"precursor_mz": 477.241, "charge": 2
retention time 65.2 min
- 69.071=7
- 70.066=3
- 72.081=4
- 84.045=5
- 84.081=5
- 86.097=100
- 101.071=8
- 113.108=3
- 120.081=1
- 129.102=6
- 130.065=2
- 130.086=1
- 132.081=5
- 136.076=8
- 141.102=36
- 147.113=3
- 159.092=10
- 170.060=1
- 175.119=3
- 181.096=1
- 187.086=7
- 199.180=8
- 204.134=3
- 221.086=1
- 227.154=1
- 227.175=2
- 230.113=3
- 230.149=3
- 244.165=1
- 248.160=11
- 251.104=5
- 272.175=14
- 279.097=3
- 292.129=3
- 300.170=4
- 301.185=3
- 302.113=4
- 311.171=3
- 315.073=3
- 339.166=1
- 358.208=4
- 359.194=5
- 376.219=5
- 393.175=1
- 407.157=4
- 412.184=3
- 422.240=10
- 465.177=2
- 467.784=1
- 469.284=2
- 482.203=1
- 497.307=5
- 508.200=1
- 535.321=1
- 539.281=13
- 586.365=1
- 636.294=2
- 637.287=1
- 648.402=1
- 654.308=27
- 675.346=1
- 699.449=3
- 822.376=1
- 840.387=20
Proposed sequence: IWDYQTK - 0.99
PTMs: none
Elemental formula: C45H64N10O13
Calculated mass: 952.4654 Da
Explained intensity: 69%
Backbone bonds with an ion: 6 of 6
Organism: Saccharomyces cerevisiae
Annotated peaks: 147.11 [y1]; 248.16 [y2]; 376.22 [y3]; 539.28 [y4]; 654.31 [y5]; 840.39 [y6]; 300.17 [b2]; 129.10 [y1-H2O]; 130.09 [y1-NH3]; 230.15 [y2-H2O]; 358.21 [y3-H2O]; 359.19 [y3-NH3]; 636.29 [y5-H2O]; 637.29 [y5-NH3]; 822.38 [y6-H2O]; 412.18 [y6-NH3^2]; 272.18 [a2]; 230.11 [internal QT]; 251.10 [internal DY-CO]; 279.10 [internal DY]; 292.13 [internal YQ]; 302.11 [internal WD]; 393.18 [internal YQT]; 407.16 [internal DYQ]; 465.18 [internal WDY]; 508.20 [internal DYQT]; 84.05 [immonium Q-NH3]; 84.08 [immonium K-NH3]; 86.10 [immonium L/I]; 101.07 [immonium Q]; 136.08 [immonium Y]; 159.09 [immonium W]

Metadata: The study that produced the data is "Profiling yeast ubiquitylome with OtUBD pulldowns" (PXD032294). Sample from Saccharomyces cerevisiae. Sample conditions: material: whole cell lysate, affinity pulldown eluate; medium: YPD; time: mid-exponential phase. Digestion protease: trypsin. Instrument = Q Exactive.